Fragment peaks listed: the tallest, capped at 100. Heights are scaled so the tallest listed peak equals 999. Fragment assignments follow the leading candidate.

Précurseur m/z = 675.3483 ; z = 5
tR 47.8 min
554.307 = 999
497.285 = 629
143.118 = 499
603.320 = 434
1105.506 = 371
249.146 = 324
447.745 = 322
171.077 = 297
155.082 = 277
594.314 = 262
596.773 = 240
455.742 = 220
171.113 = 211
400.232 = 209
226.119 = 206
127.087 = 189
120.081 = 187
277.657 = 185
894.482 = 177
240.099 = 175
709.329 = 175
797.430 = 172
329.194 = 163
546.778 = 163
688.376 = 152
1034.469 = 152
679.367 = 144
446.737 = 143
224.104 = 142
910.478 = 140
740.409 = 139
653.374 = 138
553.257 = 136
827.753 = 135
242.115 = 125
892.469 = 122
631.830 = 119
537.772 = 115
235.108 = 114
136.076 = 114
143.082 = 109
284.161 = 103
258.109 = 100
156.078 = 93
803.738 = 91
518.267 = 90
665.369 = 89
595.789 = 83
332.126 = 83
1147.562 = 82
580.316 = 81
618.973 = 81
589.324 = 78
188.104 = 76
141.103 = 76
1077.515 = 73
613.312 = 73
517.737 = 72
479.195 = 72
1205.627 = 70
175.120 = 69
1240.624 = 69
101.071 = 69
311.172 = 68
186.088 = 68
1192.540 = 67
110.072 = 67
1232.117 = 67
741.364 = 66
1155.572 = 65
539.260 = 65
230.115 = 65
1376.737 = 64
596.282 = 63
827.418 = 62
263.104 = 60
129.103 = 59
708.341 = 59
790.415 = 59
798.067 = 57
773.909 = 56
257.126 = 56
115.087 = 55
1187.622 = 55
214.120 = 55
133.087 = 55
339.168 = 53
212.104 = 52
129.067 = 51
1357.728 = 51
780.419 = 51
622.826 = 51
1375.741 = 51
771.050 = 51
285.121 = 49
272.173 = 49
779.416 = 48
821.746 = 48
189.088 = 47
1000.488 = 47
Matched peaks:
  175.12 y1 +R
  272.17 y2 +P
  329.19 y3 +G
  400.23 y4 +A
  497.29 y5 +P
  249.15 y5++
  554.31 y6 +G
  277.66 y6++
  653.37 y7 +V
  740.41 y8 +S
  797.43 y9 +G
  910.48 y10 +P(ox)
  455.74 y10++
  171.11 b2 +GL
  284.16 b3 +P(ox)
  779.42 y9-H2O
  892.47 y10-H2O
  446.74 y10-H2O++
  143.12 a2
  226.12 int GPA
  240.10 int P(ox)GS-H2O
  242.12 int GAP(ox)
  257.13 int AGQ
  258.11 int P(ox)GS
  101.07 imm Q
  110.07 imm H
Top hit: GLP(ox)GLKGHNGLQGLP(ox)GLAGQHGDQGAP(ox)GSVGPAGPR (doubtful)

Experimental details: Sample conditions: organism: Panthera leo; material: bone; setting: modern museum specimen; extract: ammonium bicarbonate extraction, trypsin digestion. Digestion enzyme: trypsin. Recorded with HCD fragmentation (instrument: Orbitrap Exploris 480).